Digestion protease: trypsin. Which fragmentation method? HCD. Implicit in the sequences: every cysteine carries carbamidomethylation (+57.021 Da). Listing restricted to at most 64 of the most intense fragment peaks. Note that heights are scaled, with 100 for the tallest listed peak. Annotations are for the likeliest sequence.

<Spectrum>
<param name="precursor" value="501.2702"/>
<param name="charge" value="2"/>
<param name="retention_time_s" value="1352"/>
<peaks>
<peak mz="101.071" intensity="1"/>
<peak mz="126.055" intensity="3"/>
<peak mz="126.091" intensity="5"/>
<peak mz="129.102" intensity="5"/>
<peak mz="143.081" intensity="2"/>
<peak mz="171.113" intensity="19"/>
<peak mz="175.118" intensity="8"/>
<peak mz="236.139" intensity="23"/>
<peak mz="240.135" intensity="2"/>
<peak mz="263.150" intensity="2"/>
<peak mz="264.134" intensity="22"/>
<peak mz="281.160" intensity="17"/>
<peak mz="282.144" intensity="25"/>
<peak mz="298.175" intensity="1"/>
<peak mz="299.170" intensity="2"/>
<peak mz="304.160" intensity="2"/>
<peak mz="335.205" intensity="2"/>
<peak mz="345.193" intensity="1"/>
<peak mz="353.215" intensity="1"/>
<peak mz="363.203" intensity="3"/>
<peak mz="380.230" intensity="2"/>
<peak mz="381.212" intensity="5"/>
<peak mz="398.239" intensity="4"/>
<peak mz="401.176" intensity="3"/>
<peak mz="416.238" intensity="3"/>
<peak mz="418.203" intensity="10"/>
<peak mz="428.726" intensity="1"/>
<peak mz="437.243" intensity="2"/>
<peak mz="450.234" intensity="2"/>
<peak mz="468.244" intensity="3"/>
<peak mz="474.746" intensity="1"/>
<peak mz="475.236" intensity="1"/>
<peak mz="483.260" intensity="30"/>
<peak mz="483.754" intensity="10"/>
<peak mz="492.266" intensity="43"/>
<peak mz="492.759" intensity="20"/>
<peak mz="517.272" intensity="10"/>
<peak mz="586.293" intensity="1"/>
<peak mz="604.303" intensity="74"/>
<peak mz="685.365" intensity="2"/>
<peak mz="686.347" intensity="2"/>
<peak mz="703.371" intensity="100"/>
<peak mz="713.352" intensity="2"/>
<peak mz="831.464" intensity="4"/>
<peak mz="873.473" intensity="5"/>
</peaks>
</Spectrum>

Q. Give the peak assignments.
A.
703.371	y6
604.303	y5
492.266	precursor-H2O++
282.144	b2-NH3
492.759	precursor-NH3++
281.160	b2-H2O
517.272	y4
418.203	y3
175.118	y1
381.212	b3-NH3
398.239	b3
831.464	y7
416.238	y7++
401.176	y3-NH3
468.244	b4-NH3
143.081	a1
380.230	b3-H2O
299.170	b2
685.365	y6-H2O
304.160	y2
686.347	y6-NH3
101.071	immonium Q
586.293	y5-H2O

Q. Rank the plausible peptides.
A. [+42.0106]-QKVSVNER
Chance of being right: 0.99

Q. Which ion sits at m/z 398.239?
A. The peak at m/z 398.239 comes from b3, that is, the first 3 residues (QKV), charge 1+.